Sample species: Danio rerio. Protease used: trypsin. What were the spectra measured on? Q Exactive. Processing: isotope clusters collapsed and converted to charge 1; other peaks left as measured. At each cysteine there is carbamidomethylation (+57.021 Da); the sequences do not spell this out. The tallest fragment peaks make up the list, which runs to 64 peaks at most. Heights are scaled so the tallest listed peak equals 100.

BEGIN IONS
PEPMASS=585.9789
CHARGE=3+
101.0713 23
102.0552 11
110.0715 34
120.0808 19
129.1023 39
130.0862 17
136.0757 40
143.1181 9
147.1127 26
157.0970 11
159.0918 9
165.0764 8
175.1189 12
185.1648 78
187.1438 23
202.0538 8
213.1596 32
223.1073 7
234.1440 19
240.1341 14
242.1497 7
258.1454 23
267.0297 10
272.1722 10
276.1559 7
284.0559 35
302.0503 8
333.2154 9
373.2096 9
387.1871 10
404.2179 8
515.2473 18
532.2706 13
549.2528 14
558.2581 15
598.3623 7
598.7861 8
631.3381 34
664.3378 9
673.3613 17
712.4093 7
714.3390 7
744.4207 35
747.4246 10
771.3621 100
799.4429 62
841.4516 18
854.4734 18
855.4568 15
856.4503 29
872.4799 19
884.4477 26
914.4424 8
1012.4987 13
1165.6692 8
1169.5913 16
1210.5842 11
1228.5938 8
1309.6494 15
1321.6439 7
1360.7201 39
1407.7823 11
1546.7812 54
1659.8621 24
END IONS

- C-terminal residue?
  K, that is, lysine.

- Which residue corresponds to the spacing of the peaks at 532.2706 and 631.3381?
  Gap: 99.0675 | Match: valine (V) | Residue mass: 99.0684

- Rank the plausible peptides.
  1) IRDAEEGIQLVQQEK (confidence 0.99)

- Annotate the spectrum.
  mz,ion
101.0713,imm. Q
102.0552,imm. E
129.1023,y(1)-H2O+
130.0862,y(1)-NH3+
147.1127,y(1)+
258.1454,y(2)-H2O+
276.1559,y(2)+
387.1871,y(3)-NH3+
404.2179,y(3)+
515.2473,y(4)-NH3+
532.2706,y(4)+
631.3381,y(5)+
714.3390,b(6)+
744.4207,y(6)+
771.3621,b(7)+
854.4734,y(7)-H2O+
855.4568,y(7)-NH3+
856.4503,a(8)+
872.4799,y(7)+
884.4477,b(8)+
1012.4987,b(9)+